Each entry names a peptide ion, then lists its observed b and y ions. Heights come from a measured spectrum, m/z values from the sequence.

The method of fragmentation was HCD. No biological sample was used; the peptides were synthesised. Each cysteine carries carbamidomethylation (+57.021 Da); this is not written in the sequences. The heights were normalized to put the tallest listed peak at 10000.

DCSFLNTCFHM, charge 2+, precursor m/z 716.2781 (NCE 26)
150.06 ... 500 y1,
276.06 ... 9702 b2,
287.12 ... 2500 y2,
363.10 ... 5000 b3,
434.19 ... 1500 y3,
461.70 ... 300 y7++,
510.17 ... 2300 b4,
535.23 ... 300 y8++,
578.75 ... 200 y9++,
594.22 ... 3101 y4,
623.25 ... 2000 b5,
641.75 ... 100 b10++,
658.76 ... 700 y10++,
695.26 ... 4199 y5,
737.29 ... 300 b6,
809.31 ... 10000 y6,
838.34 ... 300 b7,
922.39 ... 8301 y7,
1069.46 ... 3799 y8,
1156.49 ... 6699 y9

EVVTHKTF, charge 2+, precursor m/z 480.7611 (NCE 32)
166.09 ... 4900 y1,
229.12 ... 8701 b2,
266.65 ... 1000 y4++,
267.13 ... 2500 y2,
317.17 ... 4600 y5++,
328.19 ... 700 b3,
366.71 ... 4199 y6++,
395.23 ... 6802 y3,
398.22 ... 1200 b7++,
416.24 ... 1400 y7++,
532.29 ... 6602 y4,
633.34 ... 10000 y5,
694.39 ... 1200 b6,
732.40 ... 6699 y6,
795.44 ... 1600 b7

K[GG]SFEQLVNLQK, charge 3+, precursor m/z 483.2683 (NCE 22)
147.11 ... 1000 y1,
251.65 ... 200 y4++,
275.17 ... 500 y2,
301.19 ... 1200 y5++,
303.65 ... 700 b4++,
330.18 ... 500 b2,
357.73 ... 700 y6++,
367.68 ... 2300 b5++,
388.26 ... 800 y3,
421.76 ... 300 y7++,
424.22 ... 1700 b6++,
473.75 ... 900 b7++,
477.25 ... 1100 b3,
486.28 ... 100 y8++,
502.30 ... 7100 y4,
530.77 ... 200 b8++,
559.81 ... 100 y9++,
587.32 ... 400 b9++,
601.37 ... 10000 y5,
606.29 ... 2500 b4,
651.35 ... 200 b10++,
714.45 ... 3601 y6,
734.35 ... 6899 b5,
842.51 ... 500 y7,
847.43 ... 3301 b6,
946.50 ... 300 b7,
1060.54 ... 100 b8

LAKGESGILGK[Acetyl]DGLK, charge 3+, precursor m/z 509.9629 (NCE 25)
147.11 ... 300 y1,
317.22 ... 400 y3,
322.17 ... 300 b7++,
330.19 ... 900 y6++,
378.72 ... 800 b8++,
386.73 ... 5698 y7++,
432.25 ... 600 y4,
435.26 ... 300 b9++,
443.27 ... 200 y8++,
499.29 ... 200 b5,
602.35 ... 800 y5,
643.34 ... 4600 b7,
659.37 ... 10000 y6,
672.38 ... 200 y13++,
707.90 ... 400 y14++,
756.43 ... 7002 b8,
772.46 ... 5498 y7,
869.51 ... 400 b9

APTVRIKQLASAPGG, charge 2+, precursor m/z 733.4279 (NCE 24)
169.10 ... 300 b2,
230.11 ... 10000 y3,
301.15 ... 1300 y4,
388.18 ... 300 y5,
459.22 ... 300 y6,
504.32 ... 200 b9++,
525.31 ... 300 b5,
539.84 ... 600 b10++,
572.30 ... 300 y7,
583.36 ... 1300 b11++,
618.87 ... 7598 b12++,
638.40 ... 400 b6,
667.40 ... 1000 b13++,
695.91 ... 700 b14++,
697.91 ... 200 y14++,
700.36 ... 200 y8,
766.49 ... 600 b7,
894.55 ... 400 b8,
1007.64 ... 500 b9,
1078.67 ... 900 b10,
1165.71 ... 600 b11,
1236.74 ... 5200 b12